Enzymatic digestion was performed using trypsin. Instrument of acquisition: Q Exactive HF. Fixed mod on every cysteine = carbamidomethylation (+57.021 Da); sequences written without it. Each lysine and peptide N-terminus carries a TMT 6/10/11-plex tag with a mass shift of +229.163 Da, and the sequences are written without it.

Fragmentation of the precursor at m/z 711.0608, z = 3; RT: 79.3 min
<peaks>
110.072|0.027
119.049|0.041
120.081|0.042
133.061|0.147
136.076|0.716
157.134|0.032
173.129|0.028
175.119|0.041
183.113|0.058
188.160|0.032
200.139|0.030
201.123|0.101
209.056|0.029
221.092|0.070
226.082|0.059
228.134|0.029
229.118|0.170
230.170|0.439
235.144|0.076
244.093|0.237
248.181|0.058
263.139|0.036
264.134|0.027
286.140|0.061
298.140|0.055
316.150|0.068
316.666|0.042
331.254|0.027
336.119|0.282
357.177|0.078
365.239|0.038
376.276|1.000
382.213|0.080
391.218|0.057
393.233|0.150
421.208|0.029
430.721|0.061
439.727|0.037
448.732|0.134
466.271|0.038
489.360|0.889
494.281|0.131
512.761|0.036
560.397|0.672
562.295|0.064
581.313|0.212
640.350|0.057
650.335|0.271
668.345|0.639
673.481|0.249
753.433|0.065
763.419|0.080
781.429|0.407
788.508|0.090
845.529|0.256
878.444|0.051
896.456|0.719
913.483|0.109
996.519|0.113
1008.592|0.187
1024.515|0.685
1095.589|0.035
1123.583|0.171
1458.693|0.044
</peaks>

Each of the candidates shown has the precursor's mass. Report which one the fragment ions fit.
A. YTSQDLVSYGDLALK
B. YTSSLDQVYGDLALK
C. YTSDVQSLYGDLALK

YTSSLDQVYGDLALK, choice B. b and y ion matches: 12 for A, 16 for B and 12 for C.

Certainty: 99%
Peak assignments: 136.076 is immonium Y | 173.129 is int(SL-CO) | 183.113 is int(SL-H2O) | 200.139 is int(QV-CO) | 201.123 is int(SL) | 221.092 is int(YG) | 228.134 is int(QV) | 229.118 is int(LD) | 230.170 is cleaved tag | 235.144 is int(VY-CO) | 244.093 is int(DQ) | 263.139 is int(VY) | 286.140 is int(GDL) | 298.140 is int(SLD-H2O) | 316.150 is int(SLD) | 336.119 is int(YGD) | 357.177 is int(LDQ) | 365.239 is a1 | 376.276 is y1 | 393.233 is b1 | 489.360 is y2 | 494.281 is b2 | 560.397 is y3 | 581.313 is b3 | 640.350 is a4 | 650.335 is b4-H2O | 668.345 is b4 | 673.481 is y4 | 753.433 is a5 | 763.419 is b5-H2O | 781.429 is b5 | 788.508 is y5 | 845.529 is y6 | 878.444 is b6-H2O | 896.456 is b6 | 996.519 is a7 | 1008.592 is y7 | 1024.515 is b7 | 1095.589 is a8 | 1123.583 is b8 | 1458.693 is b11